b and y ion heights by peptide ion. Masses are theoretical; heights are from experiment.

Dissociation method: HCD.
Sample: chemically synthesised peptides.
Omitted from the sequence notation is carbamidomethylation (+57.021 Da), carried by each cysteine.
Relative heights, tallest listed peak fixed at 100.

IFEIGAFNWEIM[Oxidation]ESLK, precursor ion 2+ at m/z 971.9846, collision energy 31
{147.113, 14} y1,{261.160, 100} b2,{347.229, 10} y3
{390.202, 95} b3,{476.271, 12} y4,{503.286, 5} b4
{560.308, 8} b5,{623.307, 27} y5,{736.391, 19} y6
{777.387, 6} y13(2+),{865.434, 26} y7,{1051.513, 28} y8
{1165.556, 37} y9,{1312.624, 33} y10,{1320.662, 8} b11
{1383.661, 10} y11,{1440.683, 63} y12,{1553.767, 13} y13

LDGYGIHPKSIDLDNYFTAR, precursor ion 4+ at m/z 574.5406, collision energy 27
{175.119, 6} y1,{229.118, 29} b2,{246.156, 9} y2
{247.640, 9} y4(2+),{286.140, 5} b3,{329.171, 7} y5(2+)
{347.204, 60} y3,{386.193, 3} y6(2+),{494.272, 100} y4
{506.225, 2} b5,{508.928, 2} b14(3+),{534.777, 5} b10(2+)
{546.942, 4} b15(3+),{591.319, 5} b11(2+),{601.297, 2} b16(3+)
{616.320, 2} y16(3+),{619.309, 2} b6,{648.833, 13} b12(2+)
{657.336, 23} y5,{684.002, 12} b18(3+),{689.681, 11} y18(3+)
{705.375, 4} b13(2+),{728.024, 10} y19(3+),{756.367, 7} b7
{762.888, 19} b14(2+),{770.394, 7} y13(2+),{771.378, 15} y6
{819.910, 34} b15(2+),{838.923, 4} y14(2+),{886.405, 5} y7
{901.441, 4} b16(2+),{923.976, 2} y16(2+)

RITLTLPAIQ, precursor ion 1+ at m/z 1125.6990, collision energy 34
{147.076, 8} y1,{260.160, 26} y2,{270.192, 8} b2
{371.240, 13} b3,{428.250, 100} y4,{484.324, 15} b4
{541.334, 34} y5,{585.372, 33} b5,{698.456, 54} b6
{795.509, 4} b7,{866.546, 37} b8,{979.630, 75} b9

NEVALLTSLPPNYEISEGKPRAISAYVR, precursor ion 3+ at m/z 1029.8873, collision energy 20
{244.093, 2} b2,{343.161, 3} b3,{414.198, 4} b4
{527.282, 7} b5,{640.366, 9} b6,{741.414, 4} b7
{828.446, 1} b8,{941.530, 3} b9,{1025.539, 3} y18(2+)
{1074.066, 100} y19(2+),{1130.608, 12} y20(2+),{1174.124, 12} y21(2+)
{1224.648, 24} y22(2+),{1281.190, 10} y23(2+),{1337.732, 3} y24(2+)
{1373.250, 3} y25(2+)

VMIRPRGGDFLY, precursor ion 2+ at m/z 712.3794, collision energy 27
{182.081, 14} y1,{231.116, 8} b2,{295.165, 6} y2
{491.766, 100} b9(2+),{500.301, 7} b4,{565.300, 11} b10(2+)
{597.325, 2} y10(2+),{621.842, 24} b11(2+),{924.457, 13} y8

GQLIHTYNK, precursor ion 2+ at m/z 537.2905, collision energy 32
{147.113, 14} y1,{186.087, 100} b2,{261.156, 16} y2
{299.171, 46} b3,{331.666, 12} y5(2+),{388.208, 6} y6(2+)
{412.255, 3} b4,{424.219, 15} y3,{444.751, 13} y7(2+)
{464.238, 1} b8(2+),{508.780, 2} y8(2+),{525.267, 30} y4
{549.314, 7} b5,{650.362, 6} b6,{662.326, 51} y5
{775.410, 28} y6,{813.425, 3} b7,{888.494, 24} y7
{927.468, 4} b8

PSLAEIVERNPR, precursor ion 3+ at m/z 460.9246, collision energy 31
{175.119, 1} y1,{185.092, 9} b2,{271.662, 2} y4(2+)
{272.172, 2} y2,{298.176, 1} b3,{336.183, 1} y5(2+)
{369.213, 1} b4,{385.717, 1} y6(2+),{386.215, 2} y3
{442.259, 6} y7(2+),{498.256, 1} b5,{506.780, 6} y8(2+)
{542.299, 27} y9(2+),{555.301, 1} b10(2+),{598.841, 41} y10(2+)
{603.828, 1} b11(2+),{611.340, 1} b6,{642.357, 100} y11(2+)
{671.358, 1} y5,{710.408, 1} b7,{770.427, 1} y6
{883.511, 1} y7,{995.552, 1} b9,{1012.553, 1} y8
{1109.595, 1} b10

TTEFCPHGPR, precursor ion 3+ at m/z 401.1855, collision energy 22
{165.100, 2} y3(2+),{203.103, 33} b2,{233.630, 2} y4(2+)
{272.172, 4} y2,{282.156, 7} y5(2+),{329.193, 10} y3
{362.171, 14} y6(2+),{435.706, 47} y7(2+),{466.252, 4} y4
{500.227, 100} y8(2+),{550.751, 58} y9(2+),{563.305, 33} y5
{723.336, 8} y6,{870.404, 3} y7

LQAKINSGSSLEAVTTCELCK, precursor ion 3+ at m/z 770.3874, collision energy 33
{147.113, 56} y1,{242.150, 49} b2,{307.143, 51} y2
{313.187, 23} b3,{420.228, 28} y3,{493.767, 16} b10(2+)
{549.270, 31} y4,{614.830, 21} b12(2+),{709.301, 30} y5
{810.348, 33} y6,{899.495, 12} b9,{911.396, 100} y7
{986.527, 22} b10,{1010.465, 46} y8,{1081.502, 30} y9
{1210.544, 16} y10

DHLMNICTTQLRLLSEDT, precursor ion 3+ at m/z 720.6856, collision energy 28
{120.066, 56} y1,{235.092, 68} y2,{253.093, 70} b2
{362.676, 7} b6(2+),{364.135, 7} y3,{366.177, 55} b3
{451.167, 24} y4,{497.218, 18} b4,{564.251, 4} y5
{611.261, 33} b5,{724.345, 44} b6,{742.361, 49} b12(2+)
{798.903, 80} b13(2+),{832.420, 4} y14(2+),{833.436, 19} y7
{855.445, 100} b14(2+),{884.375, 12} b7,{898.961, 34} b15(2+)
{946.520, 16} y8,{954.482, 32} y16(2+),{963.482, 47} b16(2+)
{1020.996, 52} b17(2+),{1074.579, 11} y9,{1175.627, 11} y10

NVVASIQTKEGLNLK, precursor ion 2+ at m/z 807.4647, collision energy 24
{147.113, 40} y1,{214.119, 52} b2,{260.197, 17} y2
{313.187, 49} b3,{384.224, 18} b4,{471.256, 15} b5
{544.345, 18} y5,{615.856, 18} y11(2+),{673.388, 19} y6
{700.909, 100} y13(2+),{902.531, 14} y8,{1030.589, 26} y9
{1143.673, 21} y10,{1230.705, 24} y11,{1301.742, 43} y12

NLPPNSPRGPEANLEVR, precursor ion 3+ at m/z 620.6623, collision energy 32
{175.119, 6} y1,{228.134, 8} b2,{274.187, 15} y2
{325.187, 3} b3,{403.230, 1} y3,{516.314, 1} y4
{580.296, 1} b11(2+),{615.815, 2} b12(2+),{619.336, 5} y11(2+)
{623.315, 1} b6,{630.357, 1} y5,{662.852, 6} y12(2+)
{701.394, 3} y6,{719.873, 13} y13(2+),{720.367, 8} b7
{768.400, 57} y14(2+),{816.926, 100} y15(2+),{830.437, 1} y7
{927.489, 1} y8,{984.511, 2} y9,{1030.543, 1} b10

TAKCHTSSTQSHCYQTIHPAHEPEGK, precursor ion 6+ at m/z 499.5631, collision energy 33
{147.113, 17} y1,{173.092, 18} b2,{204.134, 67} y2
{215.618, 39} y4(2+),{299.642, 10} b5(2+),{333.177, 15} y3
{348.669, 24} y6(2+),{350.166, 11} b6(2+),{384.188, 10} y7(2+)
{430.230, 100} y4,{432.714, 57} y8(2+),{437.198, 8} b8(2+)
{496.210, 12} b13(3+),{501.244, 22} y9(2+),{559.272, 16} y5
{593.251, 12} b15(3+),{598.277, 27} b5,{696.331, 19} y6
{707.325, 9} y18(3+),{710.314, 10} b18(3+),{736.336, 18} y19(3+)
{766.344, 12} b20(3+),{825.343, 14} b14(2+),{864.421, 36} y8
{889.373, 23} b15(2+),{939.897, 9} b16(2+)